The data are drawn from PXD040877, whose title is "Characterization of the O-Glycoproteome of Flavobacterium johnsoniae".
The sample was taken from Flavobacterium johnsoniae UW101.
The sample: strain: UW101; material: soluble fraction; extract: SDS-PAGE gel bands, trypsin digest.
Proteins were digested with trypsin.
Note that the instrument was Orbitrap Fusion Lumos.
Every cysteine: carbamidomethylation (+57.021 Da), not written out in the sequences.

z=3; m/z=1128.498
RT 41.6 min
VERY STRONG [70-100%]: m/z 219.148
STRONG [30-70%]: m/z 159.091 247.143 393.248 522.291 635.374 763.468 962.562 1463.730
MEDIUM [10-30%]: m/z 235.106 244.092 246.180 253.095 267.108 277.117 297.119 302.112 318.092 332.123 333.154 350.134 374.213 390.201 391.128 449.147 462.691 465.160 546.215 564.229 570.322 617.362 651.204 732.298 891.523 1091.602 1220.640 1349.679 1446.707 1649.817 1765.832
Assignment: VFSDDWM[+15.9949]NEQGFFDSVNEEEAQKIEFVK
Reliability: near certain
Elemental formula: C151H215N35O52S; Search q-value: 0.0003; Precursor neutral mass: 3382.472 Da
Fragment assignments:
246.180 → y2
393.248 → y3
522.291 → y4
635.374 → y5
763.468 → y6
891.523 → y7
962.562 → y8
1091.602 → y9
1220.640 → y10
1349.679 → y11
1463.730 → y12
1649.817 → y14
247.143 → b2
564.229 → b5
617.362 → y5-H2O
1446.707 → y12-NH3
546.215 → b5-H2O
732.298 → b6-H2O
219.148 → a2
235.106 → internal-FS
244.092 → internal-NE
277.117 → internal-EF
302.112 → internal-DW
318.092 → internal-SDD
332.123 → internal-FSD-H2O
333.154 → internal-QGF
350.134 → internal-FSD
390.201 → internal-IEF
391.128 → internal-M[+15.9949]NE
449.147 → internal-DWM[+15.9949]
465.160 → internal-FSDD
159.091 → immonium W